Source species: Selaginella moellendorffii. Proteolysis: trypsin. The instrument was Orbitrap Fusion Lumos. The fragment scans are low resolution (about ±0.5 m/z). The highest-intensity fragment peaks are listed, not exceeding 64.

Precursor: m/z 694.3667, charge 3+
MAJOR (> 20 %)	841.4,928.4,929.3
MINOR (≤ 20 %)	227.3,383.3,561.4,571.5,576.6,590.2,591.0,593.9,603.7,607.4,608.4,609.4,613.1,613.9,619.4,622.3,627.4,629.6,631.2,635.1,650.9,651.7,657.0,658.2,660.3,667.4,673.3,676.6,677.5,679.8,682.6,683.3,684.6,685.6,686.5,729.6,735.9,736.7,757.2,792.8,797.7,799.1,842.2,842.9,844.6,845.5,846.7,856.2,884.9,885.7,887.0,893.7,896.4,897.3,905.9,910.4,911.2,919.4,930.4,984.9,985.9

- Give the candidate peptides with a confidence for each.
  LLSSPLTM(+15.99)ASWGDVVHVPR
Match confidence: confident

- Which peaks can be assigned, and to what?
  607.4 y5, 685.6 y12^2, 735.9 y13^2, 884.9 y16^2, 928.4 y17^2, 227.3 b2, 841.4 y15^2 or b8-H2O, 608.4 y5 iso1

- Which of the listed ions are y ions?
  y5, y12, y13, y16 and y17.

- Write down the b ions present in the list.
  b2.

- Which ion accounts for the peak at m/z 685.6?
  The signal at m/z 685.6 is annotated y12^2: the last 12 residues (MASWGDVVHVPR), charge 2+.